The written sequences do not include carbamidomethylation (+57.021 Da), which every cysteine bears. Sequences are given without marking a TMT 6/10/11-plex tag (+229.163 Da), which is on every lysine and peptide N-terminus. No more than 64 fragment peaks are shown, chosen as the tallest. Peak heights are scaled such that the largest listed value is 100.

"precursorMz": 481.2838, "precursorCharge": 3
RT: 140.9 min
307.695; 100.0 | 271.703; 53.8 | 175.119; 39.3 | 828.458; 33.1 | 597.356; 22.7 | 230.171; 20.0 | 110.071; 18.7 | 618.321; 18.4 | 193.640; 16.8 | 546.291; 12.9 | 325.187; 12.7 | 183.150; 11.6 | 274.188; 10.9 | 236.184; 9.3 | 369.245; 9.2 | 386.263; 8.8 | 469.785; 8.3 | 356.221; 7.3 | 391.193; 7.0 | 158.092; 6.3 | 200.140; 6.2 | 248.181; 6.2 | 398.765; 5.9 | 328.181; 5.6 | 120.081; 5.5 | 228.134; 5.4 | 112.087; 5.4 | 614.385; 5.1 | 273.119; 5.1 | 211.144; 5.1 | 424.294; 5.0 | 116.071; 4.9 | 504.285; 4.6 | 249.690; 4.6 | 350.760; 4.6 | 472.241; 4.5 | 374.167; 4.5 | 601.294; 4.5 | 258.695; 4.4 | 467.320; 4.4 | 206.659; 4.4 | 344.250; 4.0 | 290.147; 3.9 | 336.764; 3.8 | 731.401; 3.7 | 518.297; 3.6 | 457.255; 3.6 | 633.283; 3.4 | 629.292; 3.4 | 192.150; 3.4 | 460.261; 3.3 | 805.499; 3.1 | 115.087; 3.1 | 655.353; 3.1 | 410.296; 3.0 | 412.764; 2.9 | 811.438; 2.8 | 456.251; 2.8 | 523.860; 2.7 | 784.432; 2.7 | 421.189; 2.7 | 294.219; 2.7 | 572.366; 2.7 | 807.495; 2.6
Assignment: RLDPINLTDR 99%
Mods: only the fixed ones
Calculated monoisotopic mass: 1440.8252 Da
Mass error: +3.1 ppm
From protein: RNA 3'-terminal phosphate cyclase (RtcA, Q9D7H3)
Order not shown by the fragments: L2-D3
Peak annotations: 112.087 is R-NH3 immonium; 158.092 is y1-NH3; 175.119 is y1; 183.150 is int. PI-CO; 193.640 is b1 2+; 200.140 is int. IN-CO; 211.144 is int. PI; 228.134 is int. IN; 230.171 is tag ion; 273.119 is y2-NH3; 290.147 is y2; 307.695 is b3 2+; 325.187 is int. PIN; 356.221 is b4 2+; 374.167 is y3-NH3; 391.193 is y3; 412.764 is b5 2+; 469.785 is b6 2+; 597.356 is b3-NH3; 601.294 is y5-NH3; 614.385 is b3; 618.321 is y5; 731.401 is y6; 807.495 is b5-NH3; 811.438 is y7-NH3; 828.458 is y7

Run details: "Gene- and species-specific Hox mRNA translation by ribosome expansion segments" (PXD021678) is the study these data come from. organism=Mus musculus. Experimental condition: strain: C3H/10T1/2; material: cell lysate; extract: 4xS1m aptamer RNA pulldown, RNase A eluate. Protein digestion was performed with trypsin. Precursors were fragmented using HCD; instrument: LTQ Orbitrap Elite.